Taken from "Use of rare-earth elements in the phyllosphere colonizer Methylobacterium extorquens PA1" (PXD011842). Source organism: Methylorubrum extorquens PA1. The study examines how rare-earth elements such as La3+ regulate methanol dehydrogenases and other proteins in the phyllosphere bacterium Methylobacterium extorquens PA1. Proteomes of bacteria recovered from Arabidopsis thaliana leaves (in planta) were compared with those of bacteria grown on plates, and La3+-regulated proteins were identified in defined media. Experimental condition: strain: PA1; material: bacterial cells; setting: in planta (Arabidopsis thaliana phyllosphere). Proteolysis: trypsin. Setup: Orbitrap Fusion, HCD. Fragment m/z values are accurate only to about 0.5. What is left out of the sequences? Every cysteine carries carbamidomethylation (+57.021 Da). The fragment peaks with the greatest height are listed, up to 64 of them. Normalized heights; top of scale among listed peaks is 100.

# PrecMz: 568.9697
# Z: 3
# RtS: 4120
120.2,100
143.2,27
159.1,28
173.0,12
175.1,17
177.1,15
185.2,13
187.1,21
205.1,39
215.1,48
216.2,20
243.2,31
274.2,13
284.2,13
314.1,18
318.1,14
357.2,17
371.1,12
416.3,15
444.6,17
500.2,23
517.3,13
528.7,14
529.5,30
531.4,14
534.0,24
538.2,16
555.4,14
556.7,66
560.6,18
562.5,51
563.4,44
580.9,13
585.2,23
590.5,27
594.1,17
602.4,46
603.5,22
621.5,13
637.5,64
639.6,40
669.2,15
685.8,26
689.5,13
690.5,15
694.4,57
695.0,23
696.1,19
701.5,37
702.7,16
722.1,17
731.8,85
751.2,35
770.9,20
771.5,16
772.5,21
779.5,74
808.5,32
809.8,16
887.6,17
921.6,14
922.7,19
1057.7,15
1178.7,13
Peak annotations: F immonium 120.2; a2 177.1; b2-H2O 187.1; b2 205.1; b3 318.1; y3 416.3; y8^2+ 444.6; y10^2+ 529.5; y4 531.4; y11^2+ 594.1; y5 602.4; y5 13C 603.5; y12^2+ 637.5; y13^2+ 694.4; y6 701.5; y6 13C 702.7; y14^2+ 751.2; y7 772.5; y15^2+ 779.5; y8 887.6; y10 1057.7
Sequence: FGLNSEGLDAVADRLK
Match confidence: near certain, 99%
Close rivals: none close
Modified residues: none
Formula: C74H121N21O25
Calculated mass: 1703.8842 Da
Bonds covered: 12 of 15
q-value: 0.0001
Source protein: Dihydroorotate dehydrogenase (quinone) (pyrD, B7KZJ5)
Position in protein: 112-127
Organism: Methylorubrum extorquens
Order not fixed by the main ion series: G7-L8, R14-K16